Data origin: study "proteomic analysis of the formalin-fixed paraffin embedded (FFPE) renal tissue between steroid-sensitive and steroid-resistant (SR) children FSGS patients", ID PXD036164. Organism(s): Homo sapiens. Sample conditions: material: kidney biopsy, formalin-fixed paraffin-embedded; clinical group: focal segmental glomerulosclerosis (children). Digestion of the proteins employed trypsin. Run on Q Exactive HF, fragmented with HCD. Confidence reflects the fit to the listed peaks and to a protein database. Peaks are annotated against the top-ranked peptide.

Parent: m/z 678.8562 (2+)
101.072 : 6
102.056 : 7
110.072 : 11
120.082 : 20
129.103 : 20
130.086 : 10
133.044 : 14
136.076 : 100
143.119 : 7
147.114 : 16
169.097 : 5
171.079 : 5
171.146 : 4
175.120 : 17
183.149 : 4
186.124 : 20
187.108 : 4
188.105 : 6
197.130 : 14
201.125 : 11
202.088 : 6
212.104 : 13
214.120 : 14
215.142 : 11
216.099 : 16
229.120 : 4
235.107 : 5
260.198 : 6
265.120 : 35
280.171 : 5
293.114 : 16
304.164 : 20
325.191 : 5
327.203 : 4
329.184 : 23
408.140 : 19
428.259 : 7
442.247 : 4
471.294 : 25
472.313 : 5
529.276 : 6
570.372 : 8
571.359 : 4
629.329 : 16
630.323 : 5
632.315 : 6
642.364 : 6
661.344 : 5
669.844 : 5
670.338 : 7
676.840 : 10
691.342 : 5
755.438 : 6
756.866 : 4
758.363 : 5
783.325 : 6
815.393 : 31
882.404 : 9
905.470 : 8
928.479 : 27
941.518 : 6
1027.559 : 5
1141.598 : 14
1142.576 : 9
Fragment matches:
147.114: y1
442.247: y3
529.276: y4
642.364: y5
755.438: y6
941.518: y7
1141.598: y9
216.099: b2
129.103: y1-H2O
130.086: y1-NH3
188.105: a2
669.844: precursor-H2O(2+)
670.338: precursor-NH3(2+)
102.056: imm. E
110.072: imm. H
Best hit: NTAEWLLSH[+57.0215]TK
Probability correct: 40%
Other candidates: something unlisted, probability 60%
Measured neutral mass: 1355.698 Da